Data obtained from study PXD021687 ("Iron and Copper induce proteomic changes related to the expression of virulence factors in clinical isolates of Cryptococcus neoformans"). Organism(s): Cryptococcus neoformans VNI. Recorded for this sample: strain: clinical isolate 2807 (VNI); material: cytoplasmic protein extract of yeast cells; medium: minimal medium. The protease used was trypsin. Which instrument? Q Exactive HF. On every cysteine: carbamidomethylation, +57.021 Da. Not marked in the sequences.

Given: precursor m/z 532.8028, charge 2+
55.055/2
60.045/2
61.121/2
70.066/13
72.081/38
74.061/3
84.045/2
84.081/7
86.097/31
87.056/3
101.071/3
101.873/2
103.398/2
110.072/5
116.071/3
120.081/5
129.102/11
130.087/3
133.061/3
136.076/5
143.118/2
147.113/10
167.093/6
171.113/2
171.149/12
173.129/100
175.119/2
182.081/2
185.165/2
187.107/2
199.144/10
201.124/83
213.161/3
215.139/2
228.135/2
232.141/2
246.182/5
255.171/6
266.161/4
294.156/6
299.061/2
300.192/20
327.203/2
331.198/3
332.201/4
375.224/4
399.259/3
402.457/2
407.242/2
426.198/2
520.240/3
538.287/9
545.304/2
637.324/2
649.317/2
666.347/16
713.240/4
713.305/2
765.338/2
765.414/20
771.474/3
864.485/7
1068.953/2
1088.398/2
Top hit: SLVVQYEVK
Confidence: firm
Mods: none
Formula: C49H81N11O15
Calculated monoisotopic mass: 1063.5914 Da
Bond coverage: 7 of 8
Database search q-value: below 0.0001
Neutral mass: 1063.591 Da
Peaks accounted for: 60.045 a1 | 72.081 imm V | 84.045 imm E-H2O | 84.081 imm K-NH3 | 86.097 imm L/I | 101.071 imm Q | 129.102 y1-H2O | 130.087 y1-NH3 | 136.076 imm Y | 147.113 y1 | 171.149 VV-CO internal | 173.129 a2 | 185.165 LV-CO internal | 199.144 VV internal | 201.124 b2 | 213.161 LV internal | 228.135 VQ internal | 246.182 y2 | 300.192 b3 | 327.203 VVQ internal | 375.224 y3 | 399.259 b4 | 520.240 VQYE internal | 538.287 y4 | 649.317 y5-NH3 | 666.347 y5 | 765.414 y6 | 864.485 y7